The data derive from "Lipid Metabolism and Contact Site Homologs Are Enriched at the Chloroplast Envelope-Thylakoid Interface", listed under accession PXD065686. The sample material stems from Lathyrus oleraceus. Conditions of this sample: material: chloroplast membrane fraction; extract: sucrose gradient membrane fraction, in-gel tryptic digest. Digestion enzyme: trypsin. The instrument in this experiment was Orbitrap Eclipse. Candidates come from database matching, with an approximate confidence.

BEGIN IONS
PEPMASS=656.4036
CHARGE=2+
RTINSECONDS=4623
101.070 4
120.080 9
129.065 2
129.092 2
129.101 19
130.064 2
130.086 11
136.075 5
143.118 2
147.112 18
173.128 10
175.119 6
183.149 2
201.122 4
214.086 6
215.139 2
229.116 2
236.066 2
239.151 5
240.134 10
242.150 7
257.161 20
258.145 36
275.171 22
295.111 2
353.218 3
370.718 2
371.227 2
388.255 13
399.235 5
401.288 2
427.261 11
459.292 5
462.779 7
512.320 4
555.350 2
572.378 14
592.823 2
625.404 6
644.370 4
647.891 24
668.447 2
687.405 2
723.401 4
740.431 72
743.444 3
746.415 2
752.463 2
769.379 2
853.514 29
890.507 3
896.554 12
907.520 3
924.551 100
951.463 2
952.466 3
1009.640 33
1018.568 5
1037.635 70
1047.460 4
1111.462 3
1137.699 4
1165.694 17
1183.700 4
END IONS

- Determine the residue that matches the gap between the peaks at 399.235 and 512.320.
  gap=113.085; residue=leucine or isoleucine (L/I); residue mass=113.084

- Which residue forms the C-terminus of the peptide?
  K = lysine.

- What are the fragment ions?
  147.112 → y1 +K
275.171 → y2 +Q
388.255 → y3 +I
459.292 → y4 +A
572.378 → y5 +L
687.405 → y6 +D
399.235 → b3 +RLE
512.320 → b4 +L
625.404 → b5 +I
740.431 → b6 +D
370.718 → b6 2+
853.514 → b7 +L
427.261 → b7 2+
924.551 → b8 +A
462.779 → b8 2+
1037.635 → b9 +I
1165.694 → b10 +Q
129.101 → y1-H2O
130.086 → y1-NH3
257.161 → y2-H2O
258.145 → y2-NH3
371.227 → y3-NH3
555.350 → y5-NH3
723.401 → b6-NH3
907.520 → b8-NH3
896.554 → a8
1009.640 → a9
1137.699 → a10
647.891 → parent-NH3 2+
242.150 → int(IQ)
101.070 → immonium Q

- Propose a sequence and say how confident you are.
  * RLELIDLAIQK [almost certain]
Probably mixed in: FM[Oxidation]QFVAGDLIR (2+, m/z 656.84): y1 175.119, b2 295.111, y3 401.288, y6 644.370, y7 743.444, y8 890.507, y9 1018.568